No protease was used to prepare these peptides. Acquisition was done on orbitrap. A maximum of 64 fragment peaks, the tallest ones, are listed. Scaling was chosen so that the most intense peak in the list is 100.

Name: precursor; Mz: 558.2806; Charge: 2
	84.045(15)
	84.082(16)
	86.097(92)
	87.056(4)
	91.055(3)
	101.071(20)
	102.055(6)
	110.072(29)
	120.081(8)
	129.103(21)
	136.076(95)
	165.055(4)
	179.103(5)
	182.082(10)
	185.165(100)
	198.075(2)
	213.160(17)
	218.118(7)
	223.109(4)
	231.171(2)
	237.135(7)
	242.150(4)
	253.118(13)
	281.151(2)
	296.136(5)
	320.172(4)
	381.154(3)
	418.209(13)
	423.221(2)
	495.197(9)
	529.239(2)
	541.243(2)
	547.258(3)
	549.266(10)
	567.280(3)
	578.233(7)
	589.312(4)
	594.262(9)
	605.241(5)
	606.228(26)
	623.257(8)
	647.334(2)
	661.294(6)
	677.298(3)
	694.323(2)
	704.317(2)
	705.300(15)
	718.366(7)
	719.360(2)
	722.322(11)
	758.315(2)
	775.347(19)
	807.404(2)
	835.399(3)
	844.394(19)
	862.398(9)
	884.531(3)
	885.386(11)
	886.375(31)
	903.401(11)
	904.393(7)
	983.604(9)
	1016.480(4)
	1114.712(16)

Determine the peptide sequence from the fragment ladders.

The precursor, m/z 558.2806 with charge state 2+, has neutral mass 1114.547 Da.

y ions: C-terminus first, starting mass water plus a proton (19.018):
y1 182.082: +163.064 = Y
y2 281.151: +99.069 = V
y3 418.209: +137.058 = H
y4 547.258: +129.049 = E
y5 661.294: +114.036 = N
y6 775.347: +114.053 = N
y7 903.401: +128.054 = Q
y8 1016.480: +113.079 = L/I
Between the last y ion and the whole peptide (MH+): 99.07 = V

The b-ion series, read from the N-terminus, with a start of 1.007 (one proton):
b2 213.160: +212.153 = a gap that could be L/I + V
b ion 835.399: +622.239 = unidentified residues
From the last b ion to the whole peptide (MH+ - H2O): 262.14 = a gap that could be V + Y

Sequence matched: VIQNNEHVY (theoretical mass 1114.541 Da). Note that the steps do not separate L from I.

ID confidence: very strong, 99%
Assigned peaks: {"84.045": "Imm-E-H2O", "86.097": "Imm-L/I", "87.056": "Imm-N", "101.071": "Imm-Q", "102.055": "Imm-E", "110.072": "Imm-H", "136.076": "Imm-Y", "182.082": "y1", "185.165": "a2", "213.160": "b2", "237.135": "internal-HV", "242.150": "internal-IQ", "281.151": "y2", "381.154": "internal-NEH", "418.209": "y3", "495.197": "internal-NNEH", "529.239": "y4-H2O", "547.258": "y4", "549.266": "precursor-H2O 2+", "661.294": "y5", "758.315": "y6-NH3", "775.347": "y6", "835.399": "b7", "885.386": "y7-H2O", "886.375": "y7-NH3", "903.401": "y7", "1016.480": "y8"}